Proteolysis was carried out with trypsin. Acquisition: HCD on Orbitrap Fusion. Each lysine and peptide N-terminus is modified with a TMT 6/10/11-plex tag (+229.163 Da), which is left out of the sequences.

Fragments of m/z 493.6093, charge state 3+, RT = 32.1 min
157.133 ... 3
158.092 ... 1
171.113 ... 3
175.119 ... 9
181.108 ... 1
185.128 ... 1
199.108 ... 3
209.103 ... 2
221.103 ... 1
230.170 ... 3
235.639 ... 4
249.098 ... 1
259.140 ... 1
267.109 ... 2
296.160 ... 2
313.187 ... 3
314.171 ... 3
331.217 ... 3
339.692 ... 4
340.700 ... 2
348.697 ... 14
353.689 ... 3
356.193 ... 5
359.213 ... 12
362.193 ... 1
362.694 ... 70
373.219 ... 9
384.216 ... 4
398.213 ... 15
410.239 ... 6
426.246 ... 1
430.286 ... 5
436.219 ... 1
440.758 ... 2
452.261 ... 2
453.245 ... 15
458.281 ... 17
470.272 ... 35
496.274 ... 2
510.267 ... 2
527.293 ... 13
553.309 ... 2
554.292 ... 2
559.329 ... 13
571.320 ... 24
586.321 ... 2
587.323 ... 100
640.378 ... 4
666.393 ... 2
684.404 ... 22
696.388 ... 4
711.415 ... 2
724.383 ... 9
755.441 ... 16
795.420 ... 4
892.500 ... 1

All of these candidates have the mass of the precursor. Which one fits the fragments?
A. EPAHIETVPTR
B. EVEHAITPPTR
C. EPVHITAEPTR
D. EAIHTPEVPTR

B, sequence EVEHAITPPTR. Matched ions (b and y): 4 for A, 15 for B, 3 for C and 4 for D.

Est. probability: 99%
Fragment annotation: 587.323 (b3+), 362.694 (b4++), 470.272 (y4+), 571.320 (y5+), 684.404 (y6+), 458.281 (b2+), 755.441 (y7+), 453.245 (y4-NH3+), 398.213 (b5++), 559.329 (a3+), 359.213 (b1+), 724.383 (b4+), 373.219 (y3+), 175.119 (y1+), 356.193 (y3-NH3+), 430.286 (a2+), 795.420 (b5+), 235.639 (y4++), 696.388 (a4+), 230.170 (cleaved tag), 199.108 (internal TP), 171.113 (internal TP-CO), 353.689 (b4-H2O++), 157.133 (internal AI-CO), 331.217 (a1+), 496.274 (b7-H2O++), 666.393 (y6-H2O+), 209.103 (internal HA), 296.160 (internal TPP), 452.261 (y4-H2O+), 267.109 (internal EH), 553.309 (y5-H2O+), 554.292 (y5-NH3+), 185.128 (internal AI), 158.092 (y1-NH3+), 181.108 (internal HA-CO), 259.140 (y2-NH3+), 249.098 (internal EH-H2O), 892.500 (y8+)